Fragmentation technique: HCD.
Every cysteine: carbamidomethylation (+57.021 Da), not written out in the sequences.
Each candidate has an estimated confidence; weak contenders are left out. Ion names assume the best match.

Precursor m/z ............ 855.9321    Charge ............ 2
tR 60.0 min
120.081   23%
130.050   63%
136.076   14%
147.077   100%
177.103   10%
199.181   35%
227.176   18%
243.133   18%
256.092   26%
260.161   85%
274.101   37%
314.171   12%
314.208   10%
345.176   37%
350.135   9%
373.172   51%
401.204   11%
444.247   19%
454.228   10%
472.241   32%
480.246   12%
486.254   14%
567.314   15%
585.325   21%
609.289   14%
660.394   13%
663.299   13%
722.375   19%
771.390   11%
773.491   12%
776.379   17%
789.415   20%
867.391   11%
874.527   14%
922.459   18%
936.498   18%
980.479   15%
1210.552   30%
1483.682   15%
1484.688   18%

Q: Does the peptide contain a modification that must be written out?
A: Negative.

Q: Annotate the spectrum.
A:
y1 +Q 147.077
y2 +L 260.161
y4 +GY 480.246
y5 +E 609.289
y6 +L 722.375
y8 +AE 922.459
b3 +ASD 274.101
b4 +V 373.172
b5 +V 472.241
b6 +L 585.325
b8 +GF 789.415
y1-17 130.050
y2-17 243.133
b3-18 256.092
b5-18 454.228
b6-18 567.314
a4 345.176
a5 444.247
int. DVV 314.171
int. EGY 350.135
int. SDVV 401.204
imm(F) 120.081
imm(Y) 136.076

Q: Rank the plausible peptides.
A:
* ASDVVLGFAELEGYLQ - 99%